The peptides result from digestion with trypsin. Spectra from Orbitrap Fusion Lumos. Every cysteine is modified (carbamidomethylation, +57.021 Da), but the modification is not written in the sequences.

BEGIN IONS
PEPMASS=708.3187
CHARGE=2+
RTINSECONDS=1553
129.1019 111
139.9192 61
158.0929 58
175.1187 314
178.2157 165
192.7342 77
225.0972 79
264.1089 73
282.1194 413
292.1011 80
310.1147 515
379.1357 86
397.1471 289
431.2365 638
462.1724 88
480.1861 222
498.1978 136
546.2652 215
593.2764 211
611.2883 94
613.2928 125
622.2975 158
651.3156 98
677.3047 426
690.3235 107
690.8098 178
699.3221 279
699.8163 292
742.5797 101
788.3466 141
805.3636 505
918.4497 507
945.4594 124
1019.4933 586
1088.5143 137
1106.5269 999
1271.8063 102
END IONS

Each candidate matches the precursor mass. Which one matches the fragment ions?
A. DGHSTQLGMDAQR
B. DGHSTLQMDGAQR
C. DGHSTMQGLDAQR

(B)
Matches among the b and y ions: 9 for A, 12 for B and 8 for C.

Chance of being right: 0.99
Peaks accounted for:
1106.5269  y10
431.2365  y4
1019.4933  y9
310.1147  b3
918.4497  y8
805.3636  y7
677.3047  y6
282.1194  a3
175.1187  y1
397.1471  b4
699.3221  p-H2O++
480.1861  b5-H2O
546.2652  y5
622.2975  y11++
1088.5143  y10-H2O
498.1978  b5
613.2928  y11-H2O++
379.1357  b4-H2O
292.1011  b3-H2O
225.0972  internal HS
158.0929  y1-NH3